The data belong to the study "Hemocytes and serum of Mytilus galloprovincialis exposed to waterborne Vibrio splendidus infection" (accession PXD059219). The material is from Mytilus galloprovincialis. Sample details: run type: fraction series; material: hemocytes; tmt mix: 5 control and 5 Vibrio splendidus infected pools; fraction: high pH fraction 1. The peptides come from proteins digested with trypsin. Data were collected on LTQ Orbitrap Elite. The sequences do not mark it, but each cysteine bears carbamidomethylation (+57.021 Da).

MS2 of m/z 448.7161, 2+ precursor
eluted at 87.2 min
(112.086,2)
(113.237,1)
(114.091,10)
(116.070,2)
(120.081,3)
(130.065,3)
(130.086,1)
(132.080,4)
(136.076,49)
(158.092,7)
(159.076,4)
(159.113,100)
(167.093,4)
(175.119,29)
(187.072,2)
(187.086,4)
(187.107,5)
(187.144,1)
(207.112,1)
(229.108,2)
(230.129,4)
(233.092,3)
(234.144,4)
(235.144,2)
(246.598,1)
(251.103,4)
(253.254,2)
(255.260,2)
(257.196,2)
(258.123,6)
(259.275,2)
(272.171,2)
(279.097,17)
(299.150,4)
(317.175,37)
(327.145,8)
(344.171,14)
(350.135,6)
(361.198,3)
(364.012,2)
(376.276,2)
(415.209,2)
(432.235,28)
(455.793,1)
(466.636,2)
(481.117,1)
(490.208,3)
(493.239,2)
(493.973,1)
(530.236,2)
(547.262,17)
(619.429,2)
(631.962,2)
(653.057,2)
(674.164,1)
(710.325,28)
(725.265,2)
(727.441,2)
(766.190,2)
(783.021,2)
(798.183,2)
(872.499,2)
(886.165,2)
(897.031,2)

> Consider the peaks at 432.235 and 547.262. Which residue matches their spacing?
They sit 115.027 apart, and that matches aspartate (D) (residue mass 115.027).

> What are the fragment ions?
175.119  y1
361.198  y2
432.235  y3
547.262  y4
710.325  y5
187.107  b2
158.092  y1-17
344.171  y2-17
415.209  y3-17
530.236  y4-17
159.113  a2
159.076  int(DA-28)
187.072  int(DA)
230.129  int(AW-28)
251.103  int(YD-28)
258.123  int(AW)
279.097  int(YD)
350.135  int(YDA)
112.086  imm R-17
136.076  imm Y

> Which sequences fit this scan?
SVYDAWR (0.98)

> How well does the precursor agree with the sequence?
The expected m/z is 448.7167, making the error -1.3 ppm.

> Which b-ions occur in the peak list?
b2.